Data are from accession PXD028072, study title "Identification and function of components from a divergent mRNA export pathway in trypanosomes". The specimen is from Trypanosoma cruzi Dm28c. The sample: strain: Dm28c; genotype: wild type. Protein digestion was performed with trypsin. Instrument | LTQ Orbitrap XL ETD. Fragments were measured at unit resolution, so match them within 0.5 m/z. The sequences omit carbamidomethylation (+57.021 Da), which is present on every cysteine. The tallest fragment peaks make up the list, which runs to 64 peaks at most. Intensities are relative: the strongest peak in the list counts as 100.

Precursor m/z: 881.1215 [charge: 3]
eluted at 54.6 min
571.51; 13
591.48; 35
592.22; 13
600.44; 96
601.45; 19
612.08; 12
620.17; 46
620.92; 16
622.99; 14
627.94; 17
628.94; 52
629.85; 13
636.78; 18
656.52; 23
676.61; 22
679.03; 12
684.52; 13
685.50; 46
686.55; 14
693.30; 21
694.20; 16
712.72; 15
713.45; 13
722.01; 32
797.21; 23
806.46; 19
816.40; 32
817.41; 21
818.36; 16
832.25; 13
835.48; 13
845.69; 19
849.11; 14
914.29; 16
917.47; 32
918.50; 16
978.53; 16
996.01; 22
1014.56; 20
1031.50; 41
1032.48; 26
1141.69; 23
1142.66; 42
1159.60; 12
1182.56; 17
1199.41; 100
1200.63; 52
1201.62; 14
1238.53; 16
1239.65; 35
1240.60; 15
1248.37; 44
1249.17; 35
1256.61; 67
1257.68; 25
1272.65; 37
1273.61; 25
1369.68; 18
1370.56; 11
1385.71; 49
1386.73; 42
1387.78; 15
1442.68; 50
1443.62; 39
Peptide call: FYVSHPPTETILGPANTEDNVLVK, probability 90%
Modifications: none
Formula: C120H185N29O38
Precursor error: -0.3 ppm
Bonds covered: 8 of 23
Organism: Trypanosoma cruzi
Observed mass: 2640.343 Da
Residues the ladder does not order: F1-T10, P14-A15, E18-V23
Peaks accounted for:
m/z 600.44: y11(2+)
m/z 628.94: y12(2+)
m/z 636.78: b11(2+)
m/z 684.52: b12-H2O(2+)
m/z 685.50: y13(2+)
m/z 693.30: b12(2+)
m/z 722.01: b13(2+)
m/z 816.40: y7
m/z 817.41: y7 isotope
m/z 917.47: y8
m/z 918.50: y8 isotope
m/z 1031.50: y9
m/z 1032.48: y9 isotope
m/z 1159.60: b10
m/z 1182.56: y11-NH3
m/z 1199.41: y11
m/z 1248.37: b23(2+)
m/z 1256.61: y12
m/z 1257.68: y12 isotope
m/z 1272.65: b11
m/z 1273.61: b11 isotope
m/z 1369.68: y13
m/z 1370.56: y13 isotope
m/z 1385.71: b12
m/z 1386.73: b12 isotope
m/z 1442.68: b13
m/z 1443.62: b13 isotope